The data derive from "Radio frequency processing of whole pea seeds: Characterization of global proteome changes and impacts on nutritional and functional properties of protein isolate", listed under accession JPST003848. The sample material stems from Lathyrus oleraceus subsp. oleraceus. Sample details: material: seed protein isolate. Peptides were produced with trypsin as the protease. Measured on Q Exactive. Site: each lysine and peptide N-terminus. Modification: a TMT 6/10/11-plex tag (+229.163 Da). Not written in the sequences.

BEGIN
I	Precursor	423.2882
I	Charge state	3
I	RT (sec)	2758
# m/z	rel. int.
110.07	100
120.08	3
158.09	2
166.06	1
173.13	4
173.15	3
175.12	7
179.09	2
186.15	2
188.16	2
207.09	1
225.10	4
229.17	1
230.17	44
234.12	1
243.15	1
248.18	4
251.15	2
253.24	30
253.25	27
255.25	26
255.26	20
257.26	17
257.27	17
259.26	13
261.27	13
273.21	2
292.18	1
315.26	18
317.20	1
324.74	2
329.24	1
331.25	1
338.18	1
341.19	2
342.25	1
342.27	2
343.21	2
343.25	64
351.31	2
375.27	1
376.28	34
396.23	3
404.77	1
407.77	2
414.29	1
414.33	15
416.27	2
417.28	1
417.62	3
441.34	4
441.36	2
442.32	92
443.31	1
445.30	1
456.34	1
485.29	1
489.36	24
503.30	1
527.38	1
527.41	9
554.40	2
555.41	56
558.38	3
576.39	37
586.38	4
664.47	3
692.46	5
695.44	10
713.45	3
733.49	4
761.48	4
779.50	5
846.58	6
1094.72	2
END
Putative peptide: LVLHSLK (confidence 0.98)
Molecular formula: C54[13C]8H108N12[15N]2O13; Precursor error: -0.1 ppm; Share of listed intensity explained: 68%; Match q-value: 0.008; Observed mass: 1266.843 Da; Order not shown by the fragments: none
Fragment annotation:
ion	m/z
imm. H	110.07
internal HS-H2O	207.09
internal HS	225.10
tag ion	230.17
internal LH	251.15
a1	315.26
internal LHS	338.18
b1	343.25
y1	376.28
y5-H2O^2	404.77
a2	414.33
precursor-H2O^3	417.28
b2	442.32
y2	489.36
a3	527.41
b3	555.41
y3-H2O	558.38
y3	576.39
a4	664.47
b4	692.46
y4-H2O	695.44
y4	713.45
b5-H2O	761.48
b5	779.50